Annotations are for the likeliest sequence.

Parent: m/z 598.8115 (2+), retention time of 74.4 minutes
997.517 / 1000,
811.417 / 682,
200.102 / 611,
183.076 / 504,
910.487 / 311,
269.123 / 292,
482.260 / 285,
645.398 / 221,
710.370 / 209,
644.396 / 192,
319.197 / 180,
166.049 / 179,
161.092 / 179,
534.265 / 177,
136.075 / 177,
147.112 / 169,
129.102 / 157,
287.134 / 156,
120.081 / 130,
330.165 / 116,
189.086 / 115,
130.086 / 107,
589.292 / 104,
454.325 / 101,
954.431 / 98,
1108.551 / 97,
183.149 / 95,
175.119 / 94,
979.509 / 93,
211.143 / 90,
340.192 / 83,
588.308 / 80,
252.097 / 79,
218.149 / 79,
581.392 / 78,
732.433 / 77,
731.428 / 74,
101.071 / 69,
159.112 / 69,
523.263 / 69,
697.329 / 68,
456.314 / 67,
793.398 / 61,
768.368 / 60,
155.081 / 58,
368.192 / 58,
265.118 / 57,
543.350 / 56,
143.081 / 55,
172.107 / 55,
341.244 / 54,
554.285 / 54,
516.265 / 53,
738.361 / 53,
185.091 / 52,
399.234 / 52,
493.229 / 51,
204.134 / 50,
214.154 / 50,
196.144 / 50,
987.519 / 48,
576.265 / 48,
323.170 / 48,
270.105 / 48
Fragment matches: Q immonium (101.071), y1-H2O (129.102), y1-NH3 (130.086), Y immonium (136.075), y1 (147.112), a2 (172.107), b2-NH3 (183.076), b2 (200.102), y2 (218.149), YT internal (265.118), b3-H2O (269.123), b3-NH3 (270.105), b3 (287.134), y3 (319.197), TLD internal (330.165), b4-H2O (368.192), y4 (482.260), TLDY internal (493.229), y10-H2O^2 (554.285), y6 (710.370), y7 (811.417), y8 (910.487), y9-H2O (979.509), y9 (997.517), y10-NH3 (1108.551)
Candidate: AQSVTLDYTAK
Probability correct: 99%
Not ruled out: nothing close
Modified residues: none
Precursor mass error: -0.0 ppm
Backbone bonds with an ion: 8 of 10
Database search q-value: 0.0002
Protein's organism: Vibrio cholerae
Measured neutral mass: 1195.608 Da

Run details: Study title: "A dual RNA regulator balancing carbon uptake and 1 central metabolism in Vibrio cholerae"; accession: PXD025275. organism=Vibrio cholerae O1 biovar El Tor str. N16961. Sample details: material: cell lysate immunoprecipitate; genotype: wild type with SPA-tagged vcdP over-expression plasmid; treatment: anti-FLAG pull-down; medium: LB; time: mid-log phase. The proteins underwent trypsin digestion. Spectra from Q Exactive Plus, fragmentation method HCD.